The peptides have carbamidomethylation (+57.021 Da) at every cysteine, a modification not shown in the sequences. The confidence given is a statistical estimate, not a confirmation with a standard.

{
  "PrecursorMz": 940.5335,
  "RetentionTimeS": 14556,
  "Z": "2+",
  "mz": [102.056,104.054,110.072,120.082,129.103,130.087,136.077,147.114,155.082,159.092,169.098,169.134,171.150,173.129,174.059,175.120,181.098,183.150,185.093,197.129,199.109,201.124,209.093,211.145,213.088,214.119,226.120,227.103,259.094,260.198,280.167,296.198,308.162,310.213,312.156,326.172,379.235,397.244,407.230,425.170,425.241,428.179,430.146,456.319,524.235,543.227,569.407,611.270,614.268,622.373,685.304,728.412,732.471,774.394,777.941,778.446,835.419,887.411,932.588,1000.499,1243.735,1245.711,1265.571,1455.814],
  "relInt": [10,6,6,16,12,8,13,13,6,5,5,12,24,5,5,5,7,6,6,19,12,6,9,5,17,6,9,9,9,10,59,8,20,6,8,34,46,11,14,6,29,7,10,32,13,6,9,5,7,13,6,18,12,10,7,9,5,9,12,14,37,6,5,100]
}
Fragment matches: a1 (102.06); y1-H2O (129.10); y1-NH3 (130.09); Imm-Y (136.08); y1 (147.11); PV-CO internal (169.13); SI-CO internal (173.13); LP-CO internal (183.15); PD-CO internal (185.09); PV internal (197.13); a2 (199.11); SI internal (201.12); b2-H2O (209.09); LP internal (211.15); PD internal (213.09); b2 (227.10); y2 (260.20); PVV internal (296.20); b3-H2O (308.16); LPV internal (310.21); VPD internal (312.16); b3 (326.17); a4 (397.24); b4-H2O (407.23); PDPD internal (425.17); b4 (425.24); y4 (456.32); PDPDV internal (524.24); y5 (569.41); PDPDVS internal (611.27); y11++ (622.37); y13++ (728.41); y6 (732.47); y14++ (777.94); y14++ M+1 (778.45); y8 (932.59); y11 (1243.74); y13 (1455.81)
Leading candidate: EPVVPDPDVSIYLPVLK, 0.99
PTMs: none | Molecular formula: C89H142N18O26 | Calculated mass: 1879.0343 Da | Precursor mass error: +9.7 ppm | Share of listed intensity explained: 66% | Protein: Checkpoint protein HUS1 (HUS1, O60921) | Protein positions: 148-164 | Precursor neutral mass: 1879.052 Da

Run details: The sample material stems from Homo sapiens. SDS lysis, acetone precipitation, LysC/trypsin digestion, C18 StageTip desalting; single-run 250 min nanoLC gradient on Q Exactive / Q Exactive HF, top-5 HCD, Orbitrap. The sample: material: cell line; strain: TYKNU. MS/MS fragmentation: HCD.